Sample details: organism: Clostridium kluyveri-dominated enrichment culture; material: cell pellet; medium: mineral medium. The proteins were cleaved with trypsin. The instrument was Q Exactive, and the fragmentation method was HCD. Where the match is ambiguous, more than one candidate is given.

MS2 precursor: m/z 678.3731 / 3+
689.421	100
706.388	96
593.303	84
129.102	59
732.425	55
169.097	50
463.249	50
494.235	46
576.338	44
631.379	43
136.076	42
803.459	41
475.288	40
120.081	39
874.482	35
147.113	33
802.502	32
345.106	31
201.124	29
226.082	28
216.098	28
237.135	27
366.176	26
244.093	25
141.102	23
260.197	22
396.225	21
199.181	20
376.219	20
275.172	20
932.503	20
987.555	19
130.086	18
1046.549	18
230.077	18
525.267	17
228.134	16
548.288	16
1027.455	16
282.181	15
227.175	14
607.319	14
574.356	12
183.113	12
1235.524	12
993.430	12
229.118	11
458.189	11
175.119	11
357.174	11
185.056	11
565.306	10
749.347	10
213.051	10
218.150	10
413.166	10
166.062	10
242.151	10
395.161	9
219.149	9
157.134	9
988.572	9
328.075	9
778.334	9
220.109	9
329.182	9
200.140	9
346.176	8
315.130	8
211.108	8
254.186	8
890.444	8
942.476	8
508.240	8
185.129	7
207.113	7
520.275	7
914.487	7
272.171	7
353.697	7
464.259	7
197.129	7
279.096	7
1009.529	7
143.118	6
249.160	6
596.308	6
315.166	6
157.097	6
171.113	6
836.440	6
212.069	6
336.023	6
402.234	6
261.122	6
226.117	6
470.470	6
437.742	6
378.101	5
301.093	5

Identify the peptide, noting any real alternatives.
* VHEQVIPAINEATGVSQLK (confidence 99%)

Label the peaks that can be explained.
y1 at 147.113 | y2 at 260.197 | y4 at 475.288 | y5 at 574.356 | y6 at 631.379 | y7 at 732.425 | y8 at 803.459 | y8++ at 402.234 | y9 at 932.503 | y10 at 1046.549 | b2 at 237.135 | b3 at 366.176 | b4 at 494.235 | b5 at 593.303 | b6 at 706.388 | b6++ at 353.697 | b8 at 874.482 | b8++ at 437.742 | b9 at 987.555 | y1-H2O at 129.102 | y1-NH3 at 130.086 | y9-H2O at 914.487 | b11-NH3++ at 607.319 | a5 at 565.306 | int(IPA) at 282.181 | int(NEA) at 315.130 | int(VSQ) at 315.166 | int(SQL) at 329.182 | int(EQV) at 357.174 | int(PAIN) at 396.225 | int(PAINE) at 525.267

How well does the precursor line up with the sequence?
Computed m/z 678.3724, giving +1.1 ppm error.

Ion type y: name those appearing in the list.
y1, y2, y4, y5, y6, y7, y8, y9 and y10.